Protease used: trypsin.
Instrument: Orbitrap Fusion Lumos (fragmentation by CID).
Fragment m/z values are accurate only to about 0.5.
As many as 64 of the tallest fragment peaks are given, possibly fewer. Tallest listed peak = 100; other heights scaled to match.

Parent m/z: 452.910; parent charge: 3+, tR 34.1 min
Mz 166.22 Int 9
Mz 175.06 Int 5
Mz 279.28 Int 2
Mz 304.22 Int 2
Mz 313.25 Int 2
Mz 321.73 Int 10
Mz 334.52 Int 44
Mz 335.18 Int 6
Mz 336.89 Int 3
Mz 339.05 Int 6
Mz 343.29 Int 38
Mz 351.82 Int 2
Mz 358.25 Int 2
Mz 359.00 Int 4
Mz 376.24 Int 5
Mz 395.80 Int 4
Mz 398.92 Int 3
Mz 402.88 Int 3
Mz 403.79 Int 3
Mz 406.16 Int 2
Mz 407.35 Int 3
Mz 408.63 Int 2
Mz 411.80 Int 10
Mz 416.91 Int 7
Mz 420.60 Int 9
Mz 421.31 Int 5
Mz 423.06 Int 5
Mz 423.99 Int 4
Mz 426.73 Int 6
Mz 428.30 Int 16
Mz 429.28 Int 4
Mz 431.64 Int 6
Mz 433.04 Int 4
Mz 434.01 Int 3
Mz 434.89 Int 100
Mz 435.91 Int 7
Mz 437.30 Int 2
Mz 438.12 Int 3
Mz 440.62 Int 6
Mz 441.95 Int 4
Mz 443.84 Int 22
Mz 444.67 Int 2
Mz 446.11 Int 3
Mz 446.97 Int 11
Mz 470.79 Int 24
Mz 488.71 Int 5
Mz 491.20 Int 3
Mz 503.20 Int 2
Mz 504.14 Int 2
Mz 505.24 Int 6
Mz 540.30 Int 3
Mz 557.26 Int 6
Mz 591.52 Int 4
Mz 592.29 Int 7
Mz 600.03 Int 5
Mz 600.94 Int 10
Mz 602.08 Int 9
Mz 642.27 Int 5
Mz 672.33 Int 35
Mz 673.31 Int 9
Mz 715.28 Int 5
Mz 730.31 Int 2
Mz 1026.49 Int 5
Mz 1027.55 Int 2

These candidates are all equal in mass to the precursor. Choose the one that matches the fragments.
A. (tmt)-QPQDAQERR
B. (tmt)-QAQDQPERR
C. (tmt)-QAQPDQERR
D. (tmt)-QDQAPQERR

Answer: B
Matches among the b and y ions: 5 for A, 10 for B, 8 for C and 8 for D.

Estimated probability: 0.99
Annotation: 343.29 [y(5) 2+]; 672.33 [b(4)]; 446.97 [precursor-H2O 3+]; 166.22 [y(2) 2+]; 673.31 [b(4) 13C]; 175.06 [y(1)]; 1026.49 [b(7)]; 358.25 [b(1)]; 1027.55 [b(7) 13C]